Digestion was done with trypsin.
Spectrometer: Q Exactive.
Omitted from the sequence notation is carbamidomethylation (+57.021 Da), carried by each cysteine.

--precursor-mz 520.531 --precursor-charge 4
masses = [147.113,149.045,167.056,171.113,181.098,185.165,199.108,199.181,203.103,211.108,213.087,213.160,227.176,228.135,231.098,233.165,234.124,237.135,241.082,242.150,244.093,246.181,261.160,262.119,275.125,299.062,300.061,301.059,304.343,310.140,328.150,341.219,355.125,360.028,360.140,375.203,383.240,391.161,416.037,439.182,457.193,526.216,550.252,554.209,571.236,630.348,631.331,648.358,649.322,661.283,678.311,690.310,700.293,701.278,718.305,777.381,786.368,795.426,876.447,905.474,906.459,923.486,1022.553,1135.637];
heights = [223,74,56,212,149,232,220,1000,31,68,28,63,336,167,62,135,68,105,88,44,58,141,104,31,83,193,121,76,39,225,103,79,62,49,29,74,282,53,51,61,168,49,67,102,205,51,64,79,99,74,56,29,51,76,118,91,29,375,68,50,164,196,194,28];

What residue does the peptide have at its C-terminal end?
K = lysine.

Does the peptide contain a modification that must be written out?
The answer is no.

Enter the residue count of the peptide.
Peptide length = 17 residues.

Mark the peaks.
ion	m/z
a2	199.181
y6	795.426
b2	227.176
y3	383.240
int(PTE-H2O)	310.140
y1	147.113
int(PTEEN)	571.236
y7	923.486
y8	1022.553
int(PTEE)	457.193
y7-NH3	906.459
y2	246.181
int(PTEENF)	718.305
int(PTE)	328.150
int(LVQ)	341.219
y5	648.358
int(NFL)	375.203
int(FQHH)	550.252
y5-NH3	631.331
int(ENF)	391.161
int(TEE)	360.140
y9	1135.637

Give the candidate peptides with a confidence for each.
ILPTEENFLVQFQHHVK
Assignment confidence: confident
Competing matches: none found

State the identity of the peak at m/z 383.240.
m/z 383.240 is identified as y3, representing the last 3 residues (HVK), charge 1+.

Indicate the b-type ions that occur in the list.
b2.

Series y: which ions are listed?
y1, y2, y3, y5, y6, y7, y8 and y9.

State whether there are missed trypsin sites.
None were missed.